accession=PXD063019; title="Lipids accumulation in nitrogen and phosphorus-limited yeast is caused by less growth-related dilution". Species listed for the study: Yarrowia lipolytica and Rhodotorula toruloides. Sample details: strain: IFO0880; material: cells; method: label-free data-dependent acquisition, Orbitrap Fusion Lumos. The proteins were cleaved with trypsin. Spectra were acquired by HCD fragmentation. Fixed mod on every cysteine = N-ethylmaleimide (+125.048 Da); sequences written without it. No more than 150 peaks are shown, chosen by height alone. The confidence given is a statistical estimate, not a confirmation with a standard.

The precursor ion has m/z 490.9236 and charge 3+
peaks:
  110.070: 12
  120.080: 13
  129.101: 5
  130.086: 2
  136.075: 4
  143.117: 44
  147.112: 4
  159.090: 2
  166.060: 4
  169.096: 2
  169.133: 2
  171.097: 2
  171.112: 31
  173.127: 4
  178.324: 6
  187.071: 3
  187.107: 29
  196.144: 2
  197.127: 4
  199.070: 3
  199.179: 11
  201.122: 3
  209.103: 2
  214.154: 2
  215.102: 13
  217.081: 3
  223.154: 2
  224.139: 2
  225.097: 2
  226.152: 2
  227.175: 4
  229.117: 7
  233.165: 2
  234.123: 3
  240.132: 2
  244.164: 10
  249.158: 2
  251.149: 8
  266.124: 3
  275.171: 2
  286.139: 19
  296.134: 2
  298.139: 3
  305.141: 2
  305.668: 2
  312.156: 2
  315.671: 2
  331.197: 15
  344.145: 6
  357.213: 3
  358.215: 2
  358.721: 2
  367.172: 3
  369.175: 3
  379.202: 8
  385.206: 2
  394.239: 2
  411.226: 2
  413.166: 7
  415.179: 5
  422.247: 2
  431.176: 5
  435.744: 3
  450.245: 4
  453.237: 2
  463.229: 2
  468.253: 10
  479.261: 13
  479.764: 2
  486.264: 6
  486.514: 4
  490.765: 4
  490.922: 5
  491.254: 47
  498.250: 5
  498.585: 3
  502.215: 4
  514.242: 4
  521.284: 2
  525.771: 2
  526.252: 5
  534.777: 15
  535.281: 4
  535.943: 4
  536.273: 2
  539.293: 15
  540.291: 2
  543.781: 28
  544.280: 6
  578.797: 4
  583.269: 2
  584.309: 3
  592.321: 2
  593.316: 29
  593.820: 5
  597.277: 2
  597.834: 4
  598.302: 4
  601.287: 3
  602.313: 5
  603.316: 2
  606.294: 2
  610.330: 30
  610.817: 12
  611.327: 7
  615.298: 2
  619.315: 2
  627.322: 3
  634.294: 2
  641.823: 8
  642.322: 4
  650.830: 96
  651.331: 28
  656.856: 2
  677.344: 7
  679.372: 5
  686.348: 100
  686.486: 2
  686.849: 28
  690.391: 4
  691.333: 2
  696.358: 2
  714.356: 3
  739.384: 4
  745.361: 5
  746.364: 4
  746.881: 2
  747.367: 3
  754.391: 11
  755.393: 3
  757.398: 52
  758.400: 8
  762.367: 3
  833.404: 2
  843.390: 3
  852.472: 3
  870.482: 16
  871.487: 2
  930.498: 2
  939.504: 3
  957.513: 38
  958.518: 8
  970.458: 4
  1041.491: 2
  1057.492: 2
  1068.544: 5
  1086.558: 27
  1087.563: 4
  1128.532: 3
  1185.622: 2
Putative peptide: VADVESLFAAHSPK (very strong)
Mods: none
Elemental formula: C66H103N17O21
Calculated mass: 1469.7514 Da
Precursor mass error: -1.7 ppm
Matched intensity: 74%
Precursor neutral mass: 1469.749 Da
Stretches of unproven order: none
Interpreted peaks: 110.070 is immonium H, 120.080 is immonium F, 129.101 is y1-18, 130.086 is y1-17, 143.117 is a2, 147.112 is y1, 171.112 is b2, 173.127 is int(SL-28), 187.071 is int(AD), 187.107 is int(DV-28), 199.070 is int(ES-18), 201.122 is int(SL), 209.103 is int(AH), 215.102 is int(DV), 217.081 is int(ES), 225.097 is int(HS), 229.117 is int(VE), 244.164 is y2, 286.139 is b3, 296.134 is int(AHS), 305.668 is y6^2, 331.197 is y3, 344.145 is int(DVE), 357.213 is a4, 367.172 is int(AAHS), 379.202 is y7^2, 385.206 is b4, 415.179 is int(ADVE), 431.176 is int(DVES), 435.744 is y8^2, 450.245 is y4-18, 468.253 is y4, 479.261 is y9^2, 479.764 is y9^2 iso1, 490.922 is precursor^3, 521.284 is y5-18, 534.777 is y10-18^2, 535.281 is y10-18^2 iso1, 539.293 is y5, 543.781 is y10^2, 544.280 is y10^2 iso1, 583.269 is b6-18, 584.309 is y11-18^2, 592.321 is y6-18, 593.316 is y11^2, 593.820 is y11^2 iso1, 601.287 is b6, 610.330 is y6, 641.823 is y12-18^2, 642.322 is y12-18^2 iso1, 650.830 is y12^2, 651.331 is y12^2 iso1, 677.344 is y13-18^2, 686.348 is y13^2, 686.849 is y13^2 iso1, 696.358 is b7-18, 714.356 is b7, 739.384 is y7-18, 757.398 is y7, 758.400 is y7 iso1, 852.472 is y8-18, 870.482 is y8, 871.487 is y8 iso1, 939.504 is y9-18, 957.513 is y9, 958.518 is y9 iso1, 1068.544 is y10-18, 1086.558 is y10, 1087.563 is y10 iso1, 1185.622 is y11